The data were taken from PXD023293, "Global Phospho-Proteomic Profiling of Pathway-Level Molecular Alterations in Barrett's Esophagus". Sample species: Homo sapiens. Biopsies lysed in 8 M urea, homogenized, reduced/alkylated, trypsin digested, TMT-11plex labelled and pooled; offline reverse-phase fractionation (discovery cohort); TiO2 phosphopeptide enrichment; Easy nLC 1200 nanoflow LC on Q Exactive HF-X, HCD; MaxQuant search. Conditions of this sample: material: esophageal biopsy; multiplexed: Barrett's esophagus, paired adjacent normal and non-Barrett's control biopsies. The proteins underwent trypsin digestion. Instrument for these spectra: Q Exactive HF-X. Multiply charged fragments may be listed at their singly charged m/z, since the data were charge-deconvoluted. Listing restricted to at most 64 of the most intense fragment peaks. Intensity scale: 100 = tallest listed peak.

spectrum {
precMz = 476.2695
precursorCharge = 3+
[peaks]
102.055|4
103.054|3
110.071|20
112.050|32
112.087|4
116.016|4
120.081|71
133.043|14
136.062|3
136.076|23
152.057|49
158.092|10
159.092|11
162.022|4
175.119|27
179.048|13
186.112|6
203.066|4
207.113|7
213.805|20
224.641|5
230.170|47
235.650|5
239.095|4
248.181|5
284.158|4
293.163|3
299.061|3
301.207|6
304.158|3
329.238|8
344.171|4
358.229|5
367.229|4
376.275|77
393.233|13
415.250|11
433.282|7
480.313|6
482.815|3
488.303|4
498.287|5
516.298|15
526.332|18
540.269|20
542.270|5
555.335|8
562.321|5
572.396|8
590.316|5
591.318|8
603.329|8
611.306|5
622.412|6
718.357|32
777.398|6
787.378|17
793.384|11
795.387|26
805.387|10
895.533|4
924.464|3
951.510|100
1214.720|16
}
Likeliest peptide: [+229.1629]-AGGTSDSFVK[+229.1629]
How sure: near certain, 99%
Calculated monoisotopic mass: 1425.7869 Da
Intensity explained: 36%
Bond coverage: 8 of 9
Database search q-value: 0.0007
Protein match: Synaptotagmin-like protein 4 (SYTL4, Q96C24)
Residues: 543-552
Species: Homo sapiens
Order not shown by the fragments: F8-V9
Fragment assignments:
y1 +K[+229.1629]	376.28
y3 +FV	622.41
b1 +[+229.1629]-A	301.21
b2 +G	358.23
b3 +G	415.25
b4 +T	516.30
b5 +S	603.33
b6 +D	718.36
b7 +S	805.39
b4-18	498.29
b7-18	787.38
a4	488.30
a7	777.40
immonium F	120.08
intact tag	230.17